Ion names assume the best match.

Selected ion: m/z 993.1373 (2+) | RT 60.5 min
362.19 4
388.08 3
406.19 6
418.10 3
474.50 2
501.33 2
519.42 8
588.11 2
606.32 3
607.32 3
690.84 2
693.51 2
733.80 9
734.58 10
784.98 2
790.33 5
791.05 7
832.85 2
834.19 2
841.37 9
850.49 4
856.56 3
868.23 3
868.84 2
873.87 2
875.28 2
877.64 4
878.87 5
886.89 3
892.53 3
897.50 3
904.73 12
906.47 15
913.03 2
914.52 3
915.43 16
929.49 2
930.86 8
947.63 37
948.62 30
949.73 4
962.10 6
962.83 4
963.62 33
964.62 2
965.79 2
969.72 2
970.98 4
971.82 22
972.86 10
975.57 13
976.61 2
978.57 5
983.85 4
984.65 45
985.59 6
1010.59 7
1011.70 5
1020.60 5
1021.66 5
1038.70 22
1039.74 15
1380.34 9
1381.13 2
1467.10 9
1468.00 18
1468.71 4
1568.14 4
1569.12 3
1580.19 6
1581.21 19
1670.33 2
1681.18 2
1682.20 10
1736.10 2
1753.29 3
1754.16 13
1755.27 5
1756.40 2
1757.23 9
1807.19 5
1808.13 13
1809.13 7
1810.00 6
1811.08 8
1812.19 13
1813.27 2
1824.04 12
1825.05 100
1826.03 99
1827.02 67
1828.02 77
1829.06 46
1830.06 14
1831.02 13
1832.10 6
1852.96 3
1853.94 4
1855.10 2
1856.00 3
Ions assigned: [(418.10, "y4"), (850.49, "y5"), (947.63, "y6"), (474.50, "y6++"), (1467.10, "y8"), (733.80, "y8++"), (1580.19, "y9"), (406.19, "b1"), (519.42, "b2"), (606.32, "b3"), (1038.70, "b4"), (1568.14, "b6"), (1811.08, "b9"), (906.47, "b9++"), (929.49, "y6-H2O"), (501.33, "b2-H2O"), (1020.60, "b4-H2O"), (1021.66, "b4-NH3"), (1010.59, "a4"), (1039.74, "b4 isotope"), (1569.12, "b6 isotope")]
Candidates:
1. [TMTpro]-TISK[TMTpro]PK[TMTpro]GSVR: 0.99
Modified residues: a TMTpro tag on the N-terminus, a TMTpro tag on K4 and a TMTpro tag on K6 | Elemental formula: C70[13C]21H160N18[15N]6O23 | Intensity explained: 16% | Bond coverage: 7 of 9 | Order not fixed by the main ion series: G7-V9

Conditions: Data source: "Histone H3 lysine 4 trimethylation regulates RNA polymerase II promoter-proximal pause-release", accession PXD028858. The sample derives from Mus musculus. The sample: strain: E14 embryonic stem cells, DPY30-mAID; material: cells; extract: immunoprecipitate; mixed conditions: vehicle (DMSO) 0 h and auxin 8 h; anti-RNA polymerase II and IgG control pull-downs. Digestion protease: trypsin. Mass spectrometer Orbitrap Fusion Lumos, fragmentation CID. Fragment m/z values are accurate only to about 0.5.